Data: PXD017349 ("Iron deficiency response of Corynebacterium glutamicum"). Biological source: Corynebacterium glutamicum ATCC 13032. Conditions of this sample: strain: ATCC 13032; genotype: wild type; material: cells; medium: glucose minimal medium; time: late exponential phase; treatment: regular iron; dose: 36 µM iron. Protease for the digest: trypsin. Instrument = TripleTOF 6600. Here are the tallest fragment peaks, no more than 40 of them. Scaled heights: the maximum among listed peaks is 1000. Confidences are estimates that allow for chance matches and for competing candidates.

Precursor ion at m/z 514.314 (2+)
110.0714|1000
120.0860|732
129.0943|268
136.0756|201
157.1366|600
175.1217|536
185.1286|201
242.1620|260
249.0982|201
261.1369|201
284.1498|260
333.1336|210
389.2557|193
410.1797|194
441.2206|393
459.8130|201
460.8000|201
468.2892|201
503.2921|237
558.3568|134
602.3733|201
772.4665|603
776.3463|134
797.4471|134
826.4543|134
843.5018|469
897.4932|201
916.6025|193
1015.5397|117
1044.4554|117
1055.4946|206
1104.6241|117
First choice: ALAGIVNTLR
Match probability: 99%
Modifications: none
Backbone bonds with an ion: 6 of 9
Taxon: Corynebacterium glutamicum
Neutral mass: 1026.613 Da
Labelled peaks: y7 at 772.47, a2 at 157.14, y1 at 175.12, y8 at 843.50, y4 at 503.29, b2 at 185.13, y5 at 602.37, y3 at 389.26